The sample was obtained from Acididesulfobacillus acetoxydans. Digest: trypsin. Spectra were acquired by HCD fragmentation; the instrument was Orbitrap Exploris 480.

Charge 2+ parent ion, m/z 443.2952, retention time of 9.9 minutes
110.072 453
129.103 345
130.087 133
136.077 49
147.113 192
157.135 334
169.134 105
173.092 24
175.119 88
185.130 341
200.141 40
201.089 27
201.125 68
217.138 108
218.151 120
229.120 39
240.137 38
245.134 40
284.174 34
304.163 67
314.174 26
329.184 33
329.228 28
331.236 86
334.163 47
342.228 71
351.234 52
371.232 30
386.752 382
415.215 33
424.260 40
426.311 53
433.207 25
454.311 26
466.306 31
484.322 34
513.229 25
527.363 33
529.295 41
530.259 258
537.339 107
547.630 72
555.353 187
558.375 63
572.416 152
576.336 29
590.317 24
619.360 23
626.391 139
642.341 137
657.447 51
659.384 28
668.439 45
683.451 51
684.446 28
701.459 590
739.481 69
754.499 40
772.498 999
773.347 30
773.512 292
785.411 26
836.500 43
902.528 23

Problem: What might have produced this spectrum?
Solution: IAEKLLAK
Confidence: 0.90
Other possibilities: LAEKILAK, 0.05

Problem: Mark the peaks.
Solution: 129.103 y1-H2O, 130.087 y1-NH3, 147.113 y1, 157.135 a2, 173.092 int AE-CO, 185.130 b2, 200.141 y2-H2O, 201.089 int AE, 201.125 y2-NH3, 218.151 y2, 314.174 b3, 329.184 int AEK, 331.236 y3, 342.228 y6-H2O²⁺, 351.234 y6²⁺, 371.232 int EKL, 386.752 y7²⁺, 424.260 b4-H2O, 426.311 y4-H2O, 537.339 b5-H2O, 555.353 b5, 572.416 y5, 668.439 b6, 683.451 y6-H2O, 701.459 y6, 739.481 b7, 772.498 y7